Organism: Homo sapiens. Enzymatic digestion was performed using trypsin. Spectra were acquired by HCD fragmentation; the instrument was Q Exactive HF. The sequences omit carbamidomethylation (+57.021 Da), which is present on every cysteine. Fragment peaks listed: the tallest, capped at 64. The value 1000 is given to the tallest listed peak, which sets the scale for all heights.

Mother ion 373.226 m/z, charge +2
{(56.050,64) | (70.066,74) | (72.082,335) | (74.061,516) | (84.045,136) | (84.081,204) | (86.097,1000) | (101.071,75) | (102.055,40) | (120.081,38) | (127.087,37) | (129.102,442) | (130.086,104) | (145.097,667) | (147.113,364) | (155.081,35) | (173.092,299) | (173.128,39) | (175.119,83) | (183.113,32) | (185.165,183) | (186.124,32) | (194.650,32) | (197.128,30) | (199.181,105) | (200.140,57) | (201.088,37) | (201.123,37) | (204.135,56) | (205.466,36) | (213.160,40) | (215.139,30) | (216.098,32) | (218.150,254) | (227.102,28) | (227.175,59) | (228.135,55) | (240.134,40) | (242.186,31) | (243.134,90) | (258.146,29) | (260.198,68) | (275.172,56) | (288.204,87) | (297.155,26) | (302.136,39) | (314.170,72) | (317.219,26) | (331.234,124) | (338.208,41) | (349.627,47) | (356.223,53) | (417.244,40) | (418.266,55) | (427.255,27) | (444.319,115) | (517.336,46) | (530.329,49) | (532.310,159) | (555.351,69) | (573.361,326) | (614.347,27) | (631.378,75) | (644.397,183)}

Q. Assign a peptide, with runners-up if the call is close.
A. TAELLAK
Reliability: 99%

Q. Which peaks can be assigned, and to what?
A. a1 at 74.061 | imm. E-H2O at 84.045 | imm. K-NH3 at 84.081 | imm. L/I at 86.097 | imm. E at 102.055 | y1-H2O at 129.102 | y1-NH3 at 130.086 | a2 at 145.097 | y1 at 147.113 | b2-H2O at 155.081 | b2 at 173.092 | int(LL-CO) at 199.181 | y2-H2O at 200.140 | int(AE) at 201.088 | y2-NH3 at 201.123 | int(EL-CO) at 215.139 | y2 at 218.150 | int(LL) at 227.175 | int(EL) at 243.134 | b3 at 302.136 | int(AEL) at 314.170 | y3 at 331.234 | int(AELL) at 427.255 | y4 at 444.319 | y5-H2O at 555.351 | y5 at 573.361 | y6 at 644.397

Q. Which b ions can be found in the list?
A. b2 and b3.

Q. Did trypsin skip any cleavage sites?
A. No missed sites.